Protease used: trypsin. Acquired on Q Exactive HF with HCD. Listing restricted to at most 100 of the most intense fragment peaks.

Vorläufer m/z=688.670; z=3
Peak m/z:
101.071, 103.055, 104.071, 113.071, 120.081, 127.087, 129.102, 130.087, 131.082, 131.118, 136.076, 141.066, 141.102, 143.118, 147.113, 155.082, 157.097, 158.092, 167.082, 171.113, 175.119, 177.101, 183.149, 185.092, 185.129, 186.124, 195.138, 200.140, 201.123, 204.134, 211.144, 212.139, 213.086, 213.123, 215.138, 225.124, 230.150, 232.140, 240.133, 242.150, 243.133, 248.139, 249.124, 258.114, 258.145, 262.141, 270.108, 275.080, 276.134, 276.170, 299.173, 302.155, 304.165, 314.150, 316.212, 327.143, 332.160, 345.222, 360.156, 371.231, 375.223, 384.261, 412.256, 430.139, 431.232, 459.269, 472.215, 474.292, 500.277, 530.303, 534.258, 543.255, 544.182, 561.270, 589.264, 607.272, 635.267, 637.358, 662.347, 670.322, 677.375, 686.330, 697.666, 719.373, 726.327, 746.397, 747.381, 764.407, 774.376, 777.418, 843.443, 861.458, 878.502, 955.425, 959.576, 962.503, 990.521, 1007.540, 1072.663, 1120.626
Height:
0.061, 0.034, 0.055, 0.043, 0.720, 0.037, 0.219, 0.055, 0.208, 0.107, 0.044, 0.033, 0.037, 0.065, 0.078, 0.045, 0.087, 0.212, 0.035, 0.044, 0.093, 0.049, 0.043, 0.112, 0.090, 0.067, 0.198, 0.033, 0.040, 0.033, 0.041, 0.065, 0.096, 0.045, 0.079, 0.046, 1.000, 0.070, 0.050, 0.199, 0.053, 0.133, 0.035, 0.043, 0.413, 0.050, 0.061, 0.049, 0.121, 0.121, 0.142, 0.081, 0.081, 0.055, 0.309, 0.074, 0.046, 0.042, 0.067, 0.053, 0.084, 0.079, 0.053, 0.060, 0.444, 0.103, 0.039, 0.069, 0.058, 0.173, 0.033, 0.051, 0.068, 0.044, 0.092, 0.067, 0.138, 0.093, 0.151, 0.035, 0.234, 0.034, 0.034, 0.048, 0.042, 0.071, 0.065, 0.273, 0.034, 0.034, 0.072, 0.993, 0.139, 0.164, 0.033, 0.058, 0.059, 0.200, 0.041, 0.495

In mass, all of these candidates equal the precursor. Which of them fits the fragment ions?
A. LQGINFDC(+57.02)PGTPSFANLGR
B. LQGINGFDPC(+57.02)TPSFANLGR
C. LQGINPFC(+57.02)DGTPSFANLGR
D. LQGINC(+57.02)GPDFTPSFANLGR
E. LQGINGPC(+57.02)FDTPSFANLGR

It is D, LQGINC(+57.02)GPDFTPSFANLGR. The matched b and y ions number 13 for A, 13 for B, 13 for C, 15 for D and 13 for E.

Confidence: confident
Identified fragments:
101.07 → imm. Q
120.08 → imm. F
158.09 → y1-NH3
175.12 → y1
225.12 → b2-NH3
232.14 → y2
242.15 → b2
270.11 → int(GPD)
299.17 → b3
314.15 → int(PSF-H2O)
332.16 → int(PSF)
345.22 → y3
360.16 → int(PDF)
384.26 → a4
412.26 → b4
430.14 → int(C(+57.02)GPD)
431.23 → y8^2
459.27 → y4
530.30 → y5
677.38 → y6
686.33 → b6
726.33 → b7-NH3
746.40 → y7-H2O
747.38 → y7-NH3
764.41 → y7
843.44 → y8-H2O
861.46 → y8
955.43 → b9
962.50 → y9